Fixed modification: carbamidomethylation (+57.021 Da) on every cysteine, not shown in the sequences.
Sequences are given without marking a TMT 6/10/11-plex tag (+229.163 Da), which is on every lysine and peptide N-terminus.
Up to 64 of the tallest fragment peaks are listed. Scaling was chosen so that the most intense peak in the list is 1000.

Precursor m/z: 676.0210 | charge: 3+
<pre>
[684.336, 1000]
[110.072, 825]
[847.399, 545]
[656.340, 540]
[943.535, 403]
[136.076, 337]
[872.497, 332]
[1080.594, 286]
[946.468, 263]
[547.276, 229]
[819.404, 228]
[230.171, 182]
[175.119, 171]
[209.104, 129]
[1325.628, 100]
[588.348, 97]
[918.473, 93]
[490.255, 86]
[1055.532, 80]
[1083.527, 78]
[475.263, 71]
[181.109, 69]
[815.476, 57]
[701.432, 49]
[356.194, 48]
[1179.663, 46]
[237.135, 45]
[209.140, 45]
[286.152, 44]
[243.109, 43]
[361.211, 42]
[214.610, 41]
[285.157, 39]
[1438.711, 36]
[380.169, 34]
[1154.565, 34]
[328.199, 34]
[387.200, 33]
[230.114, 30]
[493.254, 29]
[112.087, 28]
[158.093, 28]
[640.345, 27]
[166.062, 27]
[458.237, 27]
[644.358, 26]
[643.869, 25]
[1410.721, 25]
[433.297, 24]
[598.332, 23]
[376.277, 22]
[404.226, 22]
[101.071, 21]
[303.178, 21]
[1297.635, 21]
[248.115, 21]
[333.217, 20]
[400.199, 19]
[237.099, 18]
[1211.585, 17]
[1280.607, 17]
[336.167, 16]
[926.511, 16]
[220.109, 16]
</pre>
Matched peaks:
175.119	y1
303.178	y2
404.226	y3
475.263	y4
588.348	y5
701.432	y6
815.476	y7
872.497	y8
943.535	y9
1080.594	y10
1179.663	y11
361.211	b1
490.255	b2
547.276	b3
684.336	b4
847.399	b5
946.468	b6
1083.527	b7
1154.565	b8
1211.585	b9
1325.628	b10
1438.711	b11
158.093	y1-NH3
286.152	y2-NH3
387.200	y3-NH3
458.237	y4-NH3
926.511	y9-NH3
333.217	a1
656.340	a4
819.404	a5
918.473	a6
1055.532	a7
1297.635	a10
1410.721	a11
181.109	internal HA-CO
209.104	internal HA
209.140	internal VH-CO
230.114	internal TQ
237.135	internal VH
243.109	internal AGN
285.157	internal GNI
356.194	internal AGNI
380.169	internal HAGN
400.199	internal HYV
101.071	immonium Q
110.072	immonium H
112.087	immonium R-NH3
136.076	immonium Y
230.171	tag ion
What it could be: {"MEGHYVHAGNIIATQR": "high, 99%"}
Calculated mass: 2025.0417 Da | Precursor mass error: -0.3 ppm | Intensity explained: 95% | Backbone bonds with an ion: 15 of 15 | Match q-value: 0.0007 | Protein match: Large ribosomal subunit protein bL27m (MRPL27, Q9P0M9) | Residues whose order the peaks leave open: none

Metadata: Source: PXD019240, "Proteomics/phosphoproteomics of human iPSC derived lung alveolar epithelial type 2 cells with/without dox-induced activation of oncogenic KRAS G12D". Sample: Homo sapiens. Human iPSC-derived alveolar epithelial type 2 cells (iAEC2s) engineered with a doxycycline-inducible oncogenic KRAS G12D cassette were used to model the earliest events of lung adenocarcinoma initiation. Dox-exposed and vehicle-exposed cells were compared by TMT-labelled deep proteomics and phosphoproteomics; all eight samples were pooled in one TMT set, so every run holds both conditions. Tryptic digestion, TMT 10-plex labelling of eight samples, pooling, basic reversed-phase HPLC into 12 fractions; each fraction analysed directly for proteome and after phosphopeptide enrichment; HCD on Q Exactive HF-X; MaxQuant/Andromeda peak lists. Recorded for this sample: strain: iPSC line with NKX2-1 GFP and SFTPC tdTomato reporters; material: iPSC-derived alveolar epithelial type 2 cells; genotype: doxycycline-inducible KRAS G12D in AAVS1; extract: whole proteome; tmt mix: doxycycline vs vehicle. Enzyme used for proteolysis: trypsin. Data acquired on Q Exactive HF-X. Fragment peaks have been charge-reduced to 1+ wherever their charge could be determined.